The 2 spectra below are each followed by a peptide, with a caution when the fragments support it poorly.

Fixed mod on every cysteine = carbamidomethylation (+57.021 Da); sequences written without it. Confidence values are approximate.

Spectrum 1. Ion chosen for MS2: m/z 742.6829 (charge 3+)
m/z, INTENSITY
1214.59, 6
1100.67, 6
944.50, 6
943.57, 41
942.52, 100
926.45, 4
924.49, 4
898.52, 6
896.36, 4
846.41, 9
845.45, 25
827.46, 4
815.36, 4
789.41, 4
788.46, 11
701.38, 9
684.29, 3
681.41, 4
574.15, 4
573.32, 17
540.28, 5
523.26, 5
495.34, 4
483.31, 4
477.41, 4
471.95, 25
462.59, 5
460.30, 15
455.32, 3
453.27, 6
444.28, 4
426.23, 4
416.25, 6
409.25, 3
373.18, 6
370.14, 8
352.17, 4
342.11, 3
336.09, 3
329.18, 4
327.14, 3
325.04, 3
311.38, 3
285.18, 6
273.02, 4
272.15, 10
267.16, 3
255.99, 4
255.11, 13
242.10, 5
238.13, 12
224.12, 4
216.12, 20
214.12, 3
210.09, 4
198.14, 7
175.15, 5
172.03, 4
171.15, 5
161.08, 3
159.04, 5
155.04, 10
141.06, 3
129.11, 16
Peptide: SKS(ph)PASTSSVNGTPGSQLSTPR
P(correct): 85%
Other possibilities: SKSPAS(ph)TSSVNGTPGSQLSTPR [5%]
Peak identities for the first candidate: y1 = 175.15; y2 = 272.15; y3 = 373.18; y4 = 460.30; y5 = 573.32; y6 = 701.38; y7 = 788.46; y8 = 845.45; y9 = 942.52; y9²⁺ = 471.95; y11 = 1100.67; y12 = 1214.59; b2 = 216.12; b7²⁺ = 370.14; y2-NH3 = 255.11; y9-H2O = 924.49; b2-H2O = 198.14; b3-H3PO4 = 285.18; b5-H3PO4 = 453.27; b6-H3PO4 = 540.28; b9-H3PO4 = 815.36; b9-NH3 = 896.36; a5 = 523.26; y5 13C = 574.15; y7 13C = 789.41; y8 13C = 846.41; y9 13C = 943.57

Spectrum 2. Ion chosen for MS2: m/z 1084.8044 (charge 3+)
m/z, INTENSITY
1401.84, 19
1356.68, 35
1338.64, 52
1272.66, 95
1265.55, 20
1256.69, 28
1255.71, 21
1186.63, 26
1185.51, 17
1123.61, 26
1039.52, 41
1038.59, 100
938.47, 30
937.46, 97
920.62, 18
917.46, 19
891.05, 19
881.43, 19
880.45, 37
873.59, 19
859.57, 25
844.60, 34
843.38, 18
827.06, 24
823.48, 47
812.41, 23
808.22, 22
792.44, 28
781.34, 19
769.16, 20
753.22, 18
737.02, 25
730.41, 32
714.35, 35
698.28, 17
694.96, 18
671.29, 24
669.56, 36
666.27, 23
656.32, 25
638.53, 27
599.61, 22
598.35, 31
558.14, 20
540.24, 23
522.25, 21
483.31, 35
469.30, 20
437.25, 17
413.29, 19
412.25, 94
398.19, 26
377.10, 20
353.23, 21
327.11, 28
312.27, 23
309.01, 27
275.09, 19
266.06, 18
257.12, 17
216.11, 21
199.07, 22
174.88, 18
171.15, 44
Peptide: TNS(ph)DSALHQSTMTPTQAESFTGGPQDAHQK
P(correct): 55%
Other possibilities: TNSDS(ph)ALHQSTMTPTQAESFTGGPQDAHQK [35%]
Peak identities for the first candidate: y2 = 275.09; y3 = 412.25; y4 = 483.31; y5 = 598.35; y7 = 823.48; y8 = 880.45; y9 = 937.46; y10 = 1038.59; y11 = 1185.51; y12 = 1272.66; y14²⁺ = 737.02; b2 = 216.11; b6 = 656.32; b15²⁺ = 827.06; b2-NH3 = 199.07; b7-H3PO4 = 671.29; b13-H3PO4 = 1356.68; b17-H2O²⁺ = 917.46; b16²⁺ or y17-H2O²⁺ = 891.05; y3 13C = 413.29; y8 13C = 881.43; y9 13C = 938.47; y10 13C = 1039.52

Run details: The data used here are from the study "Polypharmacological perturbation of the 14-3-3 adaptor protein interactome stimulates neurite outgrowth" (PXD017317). The sample was taken from Rattus norvegicus. The study asks how semisynthetic fusicoccin-A derivatives, which promote neurite outgrowth, change the 14-3-3 protein interactome in neurons. Lysates of cultured rat cortical neurons were pulled down with GST-14-3-3 epsilon (wild type or the K49E binding mutant) in the presence of fusicoccin-A, FC-NCPC or ethanol vehicle, and the bound proteins were identified by LC-MS/MS. The sample: material: cortical neuron lysate; time: 7 days in vitro; extract: GST-14-3-3 epsilon pull-down. The sample was digested using trypsin. Tandem mass spectra were obtained on Orbitrap Fusion. The fragment scans are low resolution (about ±0.5 m/z).